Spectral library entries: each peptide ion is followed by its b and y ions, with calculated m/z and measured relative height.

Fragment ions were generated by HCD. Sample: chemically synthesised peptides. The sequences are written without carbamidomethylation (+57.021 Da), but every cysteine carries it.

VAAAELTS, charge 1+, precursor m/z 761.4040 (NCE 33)
  171.1128;210 b2
  207.0975;210 y2
  242.1499;620 b3
  313.1870;470 b4
  320.1816;100 y3
  442.2296;1000 b5
  449.2242;80 y4
  520.2613;40 y5
  555.3137;530 b6
  591.2985;30 y6
  656.3614;230 b7

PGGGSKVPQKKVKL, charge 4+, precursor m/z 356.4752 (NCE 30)
  132.1019;100 y1
  155.0815;110 b2
  212.1030;90 b3
  242.6293;70 b6²⁺
  260.1969;170 y2
  269.1244;190 b4
  280.8604;60 y7³⁺
  292.1635;160 b7²⁺
  340.6899;20 b8²⁺
  356.1565;210 b5
  359.2653;90 y3
  372.2605;10 y6²⁺
  404.5993;30 y11³⁺
  420.7869;1000 y7²⁺
  423.6065;90 y12³⁺
  431.2664;20 b13³⁺
  442.6136;120 y13³⁺
  470.3211;110 y8²⁺
  484.2514;320 b6
  487.3603;130 y4
  577.8846;10 y10²⁺
  583.3198;40 b7
  606.3953;30 y11²⁺
  615.4552;180 y5
  743.5138;70 y6
  840.5665;70 y7

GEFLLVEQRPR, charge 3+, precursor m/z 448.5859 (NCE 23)
  187.0713;150 b2
  278.6693;20 y4²⁺
  334.1397;70 b3
  343.1906;20 y5²⁺
  392.7249;130 y6²⁺
  447.2238;20 b4
  449.2669;600 y7²⁺
  505.8089;430 y8²⁺
  579.3431;1000 y9²⁺

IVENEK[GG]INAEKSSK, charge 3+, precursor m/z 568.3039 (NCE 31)
  147.1128;30 y1
  213.1598;260 b2
  234.1448;30 y2
  321.1768;60 y3
  342.2024;20 b3
  382.2009;20 y7²⁺
  438.7429;20 y8²⁺
  449.2718;50 y4
  559.8118;50 y9²⁺
  578.3144;40 y5
  624.3331;80 y10²⁺
  649.3515;60 y6
  681.3546;250 y11²⁺
  745.8759;1000 y12²⁺
  763.3945;190 y7
  778.8994;20 b13²⁺
  795.4101;560 y13²⁺
  827.4258;20 b6
  876.4785;130 y8
  1118.6165;40 y9
  1247.6591;20 y10